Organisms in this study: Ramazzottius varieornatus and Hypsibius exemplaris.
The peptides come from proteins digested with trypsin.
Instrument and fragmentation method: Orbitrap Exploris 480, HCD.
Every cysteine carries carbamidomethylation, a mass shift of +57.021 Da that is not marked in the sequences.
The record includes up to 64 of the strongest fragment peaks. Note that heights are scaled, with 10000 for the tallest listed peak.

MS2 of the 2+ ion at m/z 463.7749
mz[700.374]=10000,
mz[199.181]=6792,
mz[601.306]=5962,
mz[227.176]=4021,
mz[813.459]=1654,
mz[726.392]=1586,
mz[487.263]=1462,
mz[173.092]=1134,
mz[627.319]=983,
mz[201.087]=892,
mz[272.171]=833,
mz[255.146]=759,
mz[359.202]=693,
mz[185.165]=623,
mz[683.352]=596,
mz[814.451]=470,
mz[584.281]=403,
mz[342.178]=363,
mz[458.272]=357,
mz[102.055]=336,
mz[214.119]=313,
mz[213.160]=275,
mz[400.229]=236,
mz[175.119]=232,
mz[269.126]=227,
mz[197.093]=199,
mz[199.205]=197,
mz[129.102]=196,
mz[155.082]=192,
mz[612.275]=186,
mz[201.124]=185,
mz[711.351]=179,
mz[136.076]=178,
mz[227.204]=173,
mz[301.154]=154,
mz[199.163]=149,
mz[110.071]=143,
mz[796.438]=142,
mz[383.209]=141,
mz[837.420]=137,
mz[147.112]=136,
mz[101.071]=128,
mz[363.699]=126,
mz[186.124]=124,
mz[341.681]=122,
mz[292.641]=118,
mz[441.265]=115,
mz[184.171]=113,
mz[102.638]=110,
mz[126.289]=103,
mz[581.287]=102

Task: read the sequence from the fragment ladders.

At charge 2+, a precursor m/z of 463.7749 gives a neutral mass of 925.535 Da.

The y-ion series, read from the C-terminus, with a start of 19.018 (water plus a proton):
y1 175.119: +156.101 = R
y2 272.171: +97.052 = P
y3 400.229: +128.058 = Q
y4 487.263: +87.034 = S
y5 601.306: +114.043 = N
y6 700.374: +99.068 = V
y7 813.459: +113.085 = L/I
Remainder from the last y ion to MH+: 113.08 = L/I

LLVNSQPR, calculated mass 925.535 Da, is the peptide that was matched. Telling L from I takes more than these masses.

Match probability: 0.99
Fragment assignments:
| m/z | ion |
|---|---|
| 175.119 | y1 |
| 272.171 | y2 |
| 400.229 | y3 |
| 487.263 | y4 |
| 601.306 | y5 |
| 301.154 | y5^2 |
| 700.374 | y6 |
| 813.459 | y7 |
| 227.176 | b2 |
| 255.146 | y2-NH3 |
| 584.281 | y5-NH3 |
| 292.641 | y5-NH3^2 |
| 683.352 | y6-NH3 |
| 341.681 | y6-H2O^2 |
| 342.178 | y6-NH3^2 |
| 796.438 | y7-NH3 |
| 199.181 | a2 |
| 185.165 | int(LV-CO) |
| 186.124 | int(VN-CO) |
| 213.160 | int(LV) |
| 214.119 | int(VN) |
| 101.071 | Imm-Q |